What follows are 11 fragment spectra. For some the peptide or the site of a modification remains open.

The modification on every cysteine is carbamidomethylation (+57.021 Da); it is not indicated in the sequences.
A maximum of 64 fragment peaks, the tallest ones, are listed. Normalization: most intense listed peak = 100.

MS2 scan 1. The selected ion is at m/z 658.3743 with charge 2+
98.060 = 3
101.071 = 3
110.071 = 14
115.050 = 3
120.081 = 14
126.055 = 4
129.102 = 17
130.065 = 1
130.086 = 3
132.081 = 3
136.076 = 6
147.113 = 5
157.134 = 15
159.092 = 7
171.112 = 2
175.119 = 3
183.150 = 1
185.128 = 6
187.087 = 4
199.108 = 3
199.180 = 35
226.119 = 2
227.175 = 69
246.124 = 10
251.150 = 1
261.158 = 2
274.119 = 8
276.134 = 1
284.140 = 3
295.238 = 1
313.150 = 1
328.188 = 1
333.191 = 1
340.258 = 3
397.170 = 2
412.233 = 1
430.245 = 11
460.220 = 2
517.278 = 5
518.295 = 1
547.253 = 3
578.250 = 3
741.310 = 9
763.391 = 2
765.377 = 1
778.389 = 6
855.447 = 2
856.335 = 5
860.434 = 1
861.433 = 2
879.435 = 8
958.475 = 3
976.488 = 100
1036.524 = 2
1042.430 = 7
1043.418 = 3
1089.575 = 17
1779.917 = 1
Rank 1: ILIPTNFSPWK
Conf.: very strong
Theoretical neutral mass: 1314.7336 Da; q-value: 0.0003; Taxon: Nematostella vectensis; Observed mass: 1314.734 Da; Order not fixed by the main ion series: N6-F7
Explained peaks: 976.49 is y8+, 227.18 is b2+, 199.18 is a2+, 129.10 is y1-H2O+, 1089.58 is y9+, 120.08 is Imm-F, 430.25 is y3+, 879.44 is y7+, 159.09 is Imm-W, 778.39 is y6+, 147.11 is y1+, 517.28 is y4+, 547.25 is internal-PTNFS, 199.11 is internal-PT, 284.14 is internal-PW, 958.48 is y8-H2O+, 130.09 is y1-NH3+, 340.26 is b3+, 460.22 is internal-PTNF, 171.11 is internal-PT-CO, 861.43 is y7-H2O+, 333.19 is y2+, 412.23 is y3-H2O+, 313.15 is internal-PTN

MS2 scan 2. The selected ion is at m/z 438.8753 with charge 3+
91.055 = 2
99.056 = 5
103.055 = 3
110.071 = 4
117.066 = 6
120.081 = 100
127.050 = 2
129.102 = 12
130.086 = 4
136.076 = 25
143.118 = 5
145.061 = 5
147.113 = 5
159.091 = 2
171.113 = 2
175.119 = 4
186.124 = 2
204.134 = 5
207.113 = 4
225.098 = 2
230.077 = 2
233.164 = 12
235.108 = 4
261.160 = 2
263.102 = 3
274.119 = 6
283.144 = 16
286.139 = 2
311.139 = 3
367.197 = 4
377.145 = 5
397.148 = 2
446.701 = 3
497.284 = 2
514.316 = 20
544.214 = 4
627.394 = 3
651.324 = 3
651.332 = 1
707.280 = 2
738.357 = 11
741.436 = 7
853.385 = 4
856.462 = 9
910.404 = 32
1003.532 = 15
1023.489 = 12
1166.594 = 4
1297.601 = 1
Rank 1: GSFLGDSHFYGK
Conf.: very strong
Theoretical neutral mass: 1313.6041 Da; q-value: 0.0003; Taxon: Nematostella vectensis; Observed mass: 1313.604 Da; Order not fixed by the main ion series: G1-S2, H8-F9
Explained peaks: 120.08 is Imm-F, 910.40 is y8+, 136.08 is Imm-Y, 283.14 is internal-FY-CO, 1023.49 is y9+, 233.16 is internal-FL-CO, 129.10 is y1-H2O+, 738.36 is y6+, 274.12 is b3-H2O+, 117.07 is a2+, 147.11 is y1+, 145.06 is b2+, 204.13 is y2+, 143.12 is internal-LG-CO, 130.09 is y1-NH3+, 367.20 is y3+, 235.11 is internal-SF, 110.07 is Imm-H, 853.39 is y7+, 207.11 is internal-SF-CO, 651.32 is y5+, 311.14 is internal-FY, 446.70 is y8-H2O++, 261.16 is internal-FL, 171.11 is internal-LG, 225.10 is internal-SH, 397.15 is internal-GDSH, 186.12 is y2-H2O+, 286.14 is internal-LGD, 127.05 is b2-H2O+

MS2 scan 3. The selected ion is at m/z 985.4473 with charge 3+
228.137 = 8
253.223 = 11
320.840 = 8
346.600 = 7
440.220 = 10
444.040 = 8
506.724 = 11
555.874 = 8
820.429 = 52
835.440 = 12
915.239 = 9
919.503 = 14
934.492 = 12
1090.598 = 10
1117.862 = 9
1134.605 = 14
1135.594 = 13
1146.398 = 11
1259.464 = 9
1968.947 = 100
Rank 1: ACHVCDCGGELAYDVINTVGQAFEIR
Conf.: weak
Observed mass: 2953.320 Da
Explained peaks: 820.43 is y7+, 919.50 is y8+, 1134.61 is y10+, 1146.40 is b10+, 1259.46 is b11+

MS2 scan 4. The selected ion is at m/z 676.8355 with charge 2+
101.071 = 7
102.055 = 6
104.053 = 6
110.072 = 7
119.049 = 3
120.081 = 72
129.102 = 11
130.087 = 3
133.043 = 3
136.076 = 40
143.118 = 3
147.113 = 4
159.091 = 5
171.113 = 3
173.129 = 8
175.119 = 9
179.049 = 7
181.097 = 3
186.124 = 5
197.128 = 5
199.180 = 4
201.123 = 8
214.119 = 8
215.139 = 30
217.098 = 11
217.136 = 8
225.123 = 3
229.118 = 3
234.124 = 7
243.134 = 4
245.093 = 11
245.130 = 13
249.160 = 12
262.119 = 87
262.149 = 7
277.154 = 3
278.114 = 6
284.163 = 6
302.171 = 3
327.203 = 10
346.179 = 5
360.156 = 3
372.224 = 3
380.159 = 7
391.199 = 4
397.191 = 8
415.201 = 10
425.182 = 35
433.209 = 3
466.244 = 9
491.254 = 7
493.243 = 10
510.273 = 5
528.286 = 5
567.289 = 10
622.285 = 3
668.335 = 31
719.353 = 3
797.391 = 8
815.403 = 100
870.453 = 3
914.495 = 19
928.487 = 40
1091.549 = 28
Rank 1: FNYIFTTGFSR
Conf.: very strong
Theoretical neutral mass: 1351.6561 Da; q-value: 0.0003; Taxon: Nematostella vectensis; Observed mass: 1351.656 Da; Order not fixed by the main ion series: F1-N2, G8-F9
Explained peaks: 815.40 is y7+, 262.12 is b2+, 120.08 is Imm-F, 136.08 is Imm-Y, 928.49 is y8+, 425.18 is b3+, 668.34 is y6+, 1091.55 is y9+, 249.16 is internal-YI-CO, 245.09 is b2-NH3+, 567.29 is y5+, 175.12 is y1+, 466.24 is y4+, 397.19 is a3+, 797.39 is y7-H2O+, 262.15 is y2+, 234.12 is a2+, 278.11 is internal-NY, 391.20 is internal-NYI, 277.15 is internal-YI

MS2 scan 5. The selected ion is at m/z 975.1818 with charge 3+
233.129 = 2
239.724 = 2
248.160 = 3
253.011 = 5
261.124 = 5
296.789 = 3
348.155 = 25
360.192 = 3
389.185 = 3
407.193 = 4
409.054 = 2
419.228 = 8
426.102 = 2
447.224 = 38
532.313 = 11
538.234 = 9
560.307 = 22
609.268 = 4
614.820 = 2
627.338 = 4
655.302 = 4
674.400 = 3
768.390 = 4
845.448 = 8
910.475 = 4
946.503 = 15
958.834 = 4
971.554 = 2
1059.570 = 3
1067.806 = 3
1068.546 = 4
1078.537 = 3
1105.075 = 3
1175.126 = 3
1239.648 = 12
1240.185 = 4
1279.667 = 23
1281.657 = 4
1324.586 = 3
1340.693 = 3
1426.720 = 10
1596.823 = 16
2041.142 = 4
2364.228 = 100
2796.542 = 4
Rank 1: SPYVIPLGGSNEIGLFGYITAFHELTK
Conf.: strong
Theoretical neutral mass: 2922.5167 Da; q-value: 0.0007; Observed mass: 2922.524 Da; Order not fixed by the main ion series: S1-Y3, P6-I13, G14-L15, G17-Y18, A21-F22, H23-L25, T26-K27
Explained peaks: 2364.23 is y22+, 447.22 is b4+, 348.16 is b3+, 1279.67 is y11+, 560.31 is b5+, 1596.82 is y14+, 946.50 is y8+, 532.31 is a5+, 1426.72 is y12+, 419.23 is a4+, 845.45 is y7+, 261.12 is internal-PY, 627.34 is y5+, 1068.55 is b11-NH3+, 360.19 is internal-PYV, 1059.57 is y9+, 248.16 is y2+, 233.13 is internal-PY-CO

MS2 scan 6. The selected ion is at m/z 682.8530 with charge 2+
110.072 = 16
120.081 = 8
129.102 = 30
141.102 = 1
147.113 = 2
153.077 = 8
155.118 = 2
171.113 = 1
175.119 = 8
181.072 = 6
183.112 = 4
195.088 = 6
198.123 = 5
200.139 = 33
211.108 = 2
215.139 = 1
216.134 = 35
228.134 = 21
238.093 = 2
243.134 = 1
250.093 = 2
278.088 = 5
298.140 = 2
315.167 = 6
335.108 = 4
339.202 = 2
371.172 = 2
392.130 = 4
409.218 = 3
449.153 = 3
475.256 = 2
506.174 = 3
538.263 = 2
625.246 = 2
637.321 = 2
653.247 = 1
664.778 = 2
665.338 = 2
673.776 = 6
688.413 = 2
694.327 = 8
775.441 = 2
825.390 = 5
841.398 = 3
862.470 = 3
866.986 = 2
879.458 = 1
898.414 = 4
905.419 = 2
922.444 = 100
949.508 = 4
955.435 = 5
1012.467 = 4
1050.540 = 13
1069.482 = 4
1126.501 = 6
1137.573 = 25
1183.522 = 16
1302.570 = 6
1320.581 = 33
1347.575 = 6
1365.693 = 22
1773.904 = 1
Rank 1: NISKPGMVESFR
Conf.: very strong
Theoretical neutral mass: 1363.6918 Da; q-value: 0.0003; Taxon: Nematostella vectensis; Observed mass: 1363.691 Da; Order not fixed by the main ion series: N1-I2, G6-V8, S10-F11
Explained peaks: 922.44 is y8+, 216.13 is internal-SK, 200.14 is a2+, 1137.57 is y10+, 228.13 is b2+, 1050.54 is y9+, 175.12 is y1+, 120.08 is Imm-F, 315.17 is b3+, 198.12 is internal-SK-H2O, 825.39 is y7+, 409.22 is y3+, 905.42 is y8-NH3+, 538.26 is y4+, 211.11 is b2-NH3+, 298.14 is b3-NH3+

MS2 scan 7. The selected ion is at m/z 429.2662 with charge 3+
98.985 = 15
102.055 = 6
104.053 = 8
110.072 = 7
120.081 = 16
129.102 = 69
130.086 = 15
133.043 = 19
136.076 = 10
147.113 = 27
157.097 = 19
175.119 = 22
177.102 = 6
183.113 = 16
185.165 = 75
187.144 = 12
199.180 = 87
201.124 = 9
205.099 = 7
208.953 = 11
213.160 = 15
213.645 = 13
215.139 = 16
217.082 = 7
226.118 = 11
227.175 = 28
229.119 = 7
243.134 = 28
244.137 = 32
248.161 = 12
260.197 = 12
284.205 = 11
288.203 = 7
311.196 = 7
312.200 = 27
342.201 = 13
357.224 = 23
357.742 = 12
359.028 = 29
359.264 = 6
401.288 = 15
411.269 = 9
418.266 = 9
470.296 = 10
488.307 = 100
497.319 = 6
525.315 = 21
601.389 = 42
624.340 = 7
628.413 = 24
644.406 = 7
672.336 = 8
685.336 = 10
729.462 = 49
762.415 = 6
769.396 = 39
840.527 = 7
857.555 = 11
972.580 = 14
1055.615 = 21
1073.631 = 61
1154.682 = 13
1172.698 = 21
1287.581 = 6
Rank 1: IVTDKTNILLR
Conf.: very strong
Theoretical neutral mass: 1284.7765 Da; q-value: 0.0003; Taxon: Nematostella vectensis; Observed mass: 1284.777 Da; Order not fixed by the main ion series: N7-I8
Explained peaks: 185.17 is a2+, 1073.63 is y9+, 729.46 is y6+, 628.41 is y5+, 175.12 is y1+, 1172.70 is y10+, 1055.62 is y9-H2O+, 401.29 is y3+, 213.16 is b2+, 972.58 is y8+, 1154.68 is y10-H2O+, 857.56 is y7+, 288.20 is y2+, 840.53 is y7-NH3+

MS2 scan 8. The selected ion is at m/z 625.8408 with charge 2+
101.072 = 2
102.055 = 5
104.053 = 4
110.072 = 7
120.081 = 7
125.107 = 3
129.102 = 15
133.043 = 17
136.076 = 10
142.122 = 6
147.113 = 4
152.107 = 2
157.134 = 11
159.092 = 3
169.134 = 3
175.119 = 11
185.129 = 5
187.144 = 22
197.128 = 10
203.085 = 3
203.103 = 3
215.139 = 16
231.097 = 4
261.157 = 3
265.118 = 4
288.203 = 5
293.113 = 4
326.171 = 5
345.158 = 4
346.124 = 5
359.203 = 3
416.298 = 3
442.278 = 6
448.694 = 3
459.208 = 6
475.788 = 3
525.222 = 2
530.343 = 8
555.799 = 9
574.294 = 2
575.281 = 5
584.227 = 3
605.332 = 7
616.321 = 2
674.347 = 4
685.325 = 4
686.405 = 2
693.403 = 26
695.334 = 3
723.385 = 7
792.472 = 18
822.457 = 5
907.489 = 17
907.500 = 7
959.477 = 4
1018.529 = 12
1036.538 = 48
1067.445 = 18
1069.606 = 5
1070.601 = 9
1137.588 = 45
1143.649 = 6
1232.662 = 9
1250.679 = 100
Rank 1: LTEDVYNKLR
Conf.: very strong
Theoretical neutral mass: 1249.6667 Da; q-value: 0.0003; Taxon: Nematostella vectensis; Observed mass: 1249.667 Da; Order not fixed by the main ion series: none
Explained peaks: 1250.68 is prec+, 1036.54 is y8+, 1137.59 is y9+, 693.40 is y5+, 187.14 is a2+, 792.47 is y6+, 215.14 is b2+, 1018.53 is y8-H2O+, 175.12 is y1+, 197.13 is b2-H2O+, 136.08 is Imm-Y, 530.34 is y4+, 907.50 is y7+, 459.21 is b4+, 102.06 is Imm-E, 326.17 is b3-H2O+, 288.20 is y2+, 346.12 is internal-TED, 231.10 is internal-TE, 416.30 is y3+, 203.10 is internal-TE-CO

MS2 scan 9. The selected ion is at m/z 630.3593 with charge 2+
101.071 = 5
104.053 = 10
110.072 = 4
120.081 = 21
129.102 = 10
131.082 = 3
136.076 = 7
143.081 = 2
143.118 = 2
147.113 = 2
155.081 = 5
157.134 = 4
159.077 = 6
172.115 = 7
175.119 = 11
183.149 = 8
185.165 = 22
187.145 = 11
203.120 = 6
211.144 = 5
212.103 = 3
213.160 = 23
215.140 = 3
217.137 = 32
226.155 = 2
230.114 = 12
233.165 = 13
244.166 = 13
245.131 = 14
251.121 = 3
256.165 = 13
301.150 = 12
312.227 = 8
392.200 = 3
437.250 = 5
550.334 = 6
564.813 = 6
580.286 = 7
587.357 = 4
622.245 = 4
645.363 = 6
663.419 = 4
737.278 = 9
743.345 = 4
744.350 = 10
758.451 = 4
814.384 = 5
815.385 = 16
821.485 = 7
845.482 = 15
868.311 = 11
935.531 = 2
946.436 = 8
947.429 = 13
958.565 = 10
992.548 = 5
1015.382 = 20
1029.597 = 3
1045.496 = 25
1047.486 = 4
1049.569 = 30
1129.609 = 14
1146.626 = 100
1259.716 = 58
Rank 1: LPGGNGTLLYVR
Conf.: very strong
Theoretical neutral mass: 1258.7034 Da; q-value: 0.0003; Taxon: Nematostella vectensis; Observed mass: 1258.704 Da; Order not fixed by the main ion series: G6-T7, Y10-V11
Explained peaks: 1146.63 is y11+, 1259.72 is prec+, 1049.57 is y10+, 1129.61 is y11-NH3+, 175.12 is y1+, 183.15 is a2+, 821.49 is y7+, 136.08 is Imm-Y, 550.33 is y4+, 564.81 is y11-H2O++, 437.25 is y3+, 211.14 is b2+, 992.55 is y9+, 663.42 is y5+, 212.10 is internal-PGG, 935.53 is y8+

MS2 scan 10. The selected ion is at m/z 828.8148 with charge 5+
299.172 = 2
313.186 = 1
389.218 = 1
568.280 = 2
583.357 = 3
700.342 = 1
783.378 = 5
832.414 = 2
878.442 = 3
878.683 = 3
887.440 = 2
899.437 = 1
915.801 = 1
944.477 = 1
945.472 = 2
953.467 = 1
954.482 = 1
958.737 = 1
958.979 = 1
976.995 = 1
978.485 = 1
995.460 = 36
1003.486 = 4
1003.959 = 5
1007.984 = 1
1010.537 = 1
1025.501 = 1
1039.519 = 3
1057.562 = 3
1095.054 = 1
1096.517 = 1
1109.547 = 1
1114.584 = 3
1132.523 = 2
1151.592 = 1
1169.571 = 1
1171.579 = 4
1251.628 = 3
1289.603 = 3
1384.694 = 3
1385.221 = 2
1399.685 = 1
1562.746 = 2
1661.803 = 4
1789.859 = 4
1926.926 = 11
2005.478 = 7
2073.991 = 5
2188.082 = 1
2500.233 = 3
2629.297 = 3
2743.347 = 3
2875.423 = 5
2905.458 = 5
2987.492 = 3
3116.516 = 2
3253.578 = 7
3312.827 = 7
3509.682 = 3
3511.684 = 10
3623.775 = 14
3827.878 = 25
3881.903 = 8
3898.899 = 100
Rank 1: LQAGFLGEAHELMLESLNLFHQVYGPLHPDIATCYR
Conf.: strong
Theoretical neutral mass: 4139.0397 Da; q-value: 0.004; Taxon: Nematostella vectensis; Observed mass: 4139.038 Da; Order not fixed by the main ion series: L1-Q2, G4-F5, L6-A9, L12-M13, L14-L19, G25-L27, P29-D30, I31-R36
Explained peaks: 3898.90 is y34+, 995.46 is y8+, 3827.88 is y33+, 3623.78 is y31+, 1926.93 is y16+, 3881.90 is y34-NH3+, 2005.48 is y35-NH3++, 3253.58 is y27+, 2073.99 is y17+, 783.38 is y6+, 1661.80 is y14+, 1789.86 is y15+, 1039.52 is y26+++, 2743.35 is y23+, 2987.49 is y25+, 3116.52 is y26+, 1562.75 is y13+, 568.28 is b11-H2O++, 1132.52 is y9+, 389.22 is internal-AGFL, 1025.50 is b19-NH3++, 1399.69 is y12+, 700.34 is y12++, 313.19 is b3+

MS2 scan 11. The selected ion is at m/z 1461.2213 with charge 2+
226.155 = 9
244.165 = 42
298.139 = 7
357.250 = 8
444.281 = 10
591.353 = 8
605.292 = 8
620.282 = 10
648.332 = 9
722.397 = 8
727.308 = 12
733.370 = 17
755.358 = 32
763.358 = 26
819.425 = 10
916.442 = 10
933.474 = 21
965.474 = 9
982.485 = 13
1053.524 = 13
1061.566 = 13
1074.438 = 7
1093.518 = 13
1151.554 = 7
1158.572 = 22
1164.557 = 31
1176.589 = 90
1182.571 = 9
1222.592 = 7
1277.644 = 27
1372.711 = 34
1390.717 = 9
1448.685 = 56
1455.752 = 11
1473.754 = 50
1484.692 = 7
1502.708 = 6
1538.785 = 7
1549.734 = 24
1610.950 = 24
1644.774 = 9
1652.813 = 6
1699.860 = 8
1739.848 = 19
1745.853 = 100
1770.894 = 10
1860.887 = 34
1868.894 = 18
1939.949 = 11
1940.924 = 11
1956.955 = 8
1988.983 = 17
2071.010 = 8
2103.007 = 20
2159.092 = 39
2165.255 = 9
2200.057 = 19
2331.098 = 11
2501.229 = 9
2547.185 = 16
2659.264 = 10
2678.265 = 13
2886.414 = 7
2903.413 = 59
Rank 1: YGSLNLDGLKDPVTPEAWNEMFSIPK
Conf.: very strong
Theoretical neutral mass: 2920.4317 Da; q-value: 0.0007; Taxon: Nematostella vectensis; Observed mass: 2920.428 Da; Order not fixed by the main ion series: Y1-L4, N5-L6, G8-L9, P12-V13, P15-E16, P25-K26
Explained peaks: 1745.85 is y15+, 1176.59 is b11+, 1448.69 is y12+, 1473.75 is b14+, 244.17 is y2+, 2159.09 is y19+, 1860.89 is y16+, 1372.71 is b13+, 763.36 is b7+, 1549.73 is y13+, 1158.57 is b11-H2O+, 933.47 is b9+, 2200.06 is b20+, 1988.98 is y17+, 2547.19 is b23-H2O+, 2678.27 is b24+, 1061.57 is b10+, 727.31 is internal-PEAWNE, 2331.10 is b21+, 1455.75 is b14-H2O+, 1939.95 is b18-NH3+, 444.28 is y4+, 916.44 is b9-NH3+, 1770.89 is b17+, 226.16 is y2-H2O+, 648.33 is b6+, 965.47 is y8+, 2501.23 is y22+, 591.35 is y5+, 2071.01 is b19+, 1699.86 is b16+, 1956.96 is b18+, 357.25 is y3+, 722.40 is y6+, 1151.55 is y9+, 298.14 is internal-PEA, 1222.59 is y10+

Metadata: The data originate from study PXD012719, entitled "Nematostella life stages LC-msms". The sample is from Nematostella vectensis. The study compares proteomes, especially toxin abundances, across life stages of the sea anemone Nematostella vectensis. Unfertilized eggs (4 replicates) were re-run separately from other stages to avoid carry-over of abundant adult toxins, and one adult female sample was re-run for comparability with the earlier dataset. Protein digestion was performed with trypsin. Instrument | Q Exactive. Where isotope peaks gave a fragment's charge, it was converted to its singly charged m/z.